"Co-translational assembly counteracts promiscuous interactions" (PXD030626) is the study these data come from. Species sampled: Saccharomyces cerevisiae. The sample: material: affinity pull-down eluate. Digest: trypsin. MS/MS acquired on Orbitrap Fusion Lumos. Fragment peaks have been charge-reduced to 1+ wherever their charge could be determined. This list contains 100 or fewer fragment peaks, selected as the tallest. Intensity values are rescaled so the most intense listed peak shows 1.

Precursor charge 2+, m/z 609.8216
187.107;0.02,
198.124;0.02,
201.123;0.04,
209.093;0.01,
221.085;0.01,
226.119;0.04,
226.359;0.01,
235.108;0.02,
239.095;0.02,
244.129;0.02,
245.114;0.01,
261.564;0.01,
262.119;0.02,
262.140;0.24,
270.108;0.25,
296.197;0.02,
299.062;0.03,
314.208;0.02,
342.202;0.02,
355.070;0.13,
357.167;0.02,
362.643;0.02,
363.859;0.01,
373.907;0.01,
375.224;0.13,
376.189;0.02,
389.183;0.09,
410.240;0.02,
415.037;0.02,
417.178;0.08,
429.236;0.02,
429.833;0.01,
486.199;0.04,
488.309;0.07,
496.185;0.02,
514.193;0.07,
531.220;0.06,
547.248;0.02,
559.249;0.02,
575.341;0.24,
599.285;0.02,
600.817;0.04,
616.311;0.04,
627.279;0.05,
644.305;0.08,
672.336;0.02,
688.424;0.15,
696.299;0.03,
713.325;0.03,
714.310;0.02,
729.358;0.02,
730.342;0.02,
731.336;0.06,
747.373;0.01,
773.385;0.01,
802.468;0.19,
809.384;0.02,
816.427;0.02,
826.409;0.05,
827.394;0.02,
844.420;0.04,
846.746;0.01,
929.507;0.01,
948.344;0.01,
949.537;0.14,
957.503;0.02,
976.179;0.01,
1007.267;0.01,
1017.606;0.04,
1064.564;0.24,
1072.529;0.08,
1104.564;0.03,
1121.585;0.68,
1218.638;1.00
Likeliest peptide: PGDFNLSLLDK
Reliability: very strong
Close rivals: -
PTMs: none
Elemental formula: C55H87N13O18
Matched intensity: 85%
Backbone bonds with an ion: 10 of 10
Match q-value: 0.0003
Observed mass: 1217.629 Da
Residues whose order the peaks leave open: none
Peak labels:
201.123 → internal LS
244.129 → y2-H2O
245.114 → y2-NH3
262.119 → internal FN
262.140 → y2
270.108 → b3
296.197 → internal LSL-H2O
314.208 → internal LSL
342.202 → internal LLD
375.224 → y3
389.183 → a4
417.178 → b4
429.236 → internal SLLD
488.309 → y4
514.193 → b5-NH3
531.220 → b5
575.341 → y5
600.817 → prec-H2O++
616.311 → a6
627.279 → b6-NH3
644.305 → b6
688.424 → y6
713.325 → b7-H2O
714.310 → b7-NH3
731.336 → b7
802.468 → y7
816.427 → a8
826.409 → b8-H2O
827.394 → b8-NH3
844.420 → b8
929.507 → a9
949.537 → y8
957.503 → b9
1064.564 → y9
1072.529 → b10
1104.564 → y10-NH3
1121.585 → y10
1218.638 → prec